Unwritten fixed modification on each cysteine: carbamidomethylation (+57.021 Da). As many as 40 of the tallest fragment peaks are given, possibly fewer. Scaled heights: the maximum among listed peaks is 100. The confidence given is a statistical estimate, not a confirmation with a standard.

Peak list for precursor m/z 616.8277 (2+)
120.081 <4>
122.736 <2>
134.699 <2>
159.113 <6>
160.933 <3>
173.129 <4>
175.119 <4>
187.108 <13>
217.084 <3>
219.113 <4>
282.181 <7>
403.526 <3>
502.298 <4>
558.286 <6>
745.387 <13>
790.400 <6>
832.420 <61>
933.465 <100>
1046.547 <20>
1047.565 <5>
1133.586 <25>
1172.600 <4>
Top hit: VSLTSENEVVR
Estimated probability: 99%
Molecular formula: C51H89N15O20 | Mass error: +0.0 ppm | Intensity explained: 88% | Cleavages seen: 7 of 10
Ion assignments:
mz,ion
933.465,y8
832.420,y7
1133.586,y10
1046.547,y9
187.108,b2
745.387,y6
282.181,b3-H2O
159.113,a2
558.286,y10-H2O²⁺
175.119,y1
502.298,y4
217.084,internal-SE

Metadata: The study covers Spodoptera frugiperda and Trichoplusia ni. The digestion used trypsin. The software merged each recognised isotope cluster into one peak at charge 1.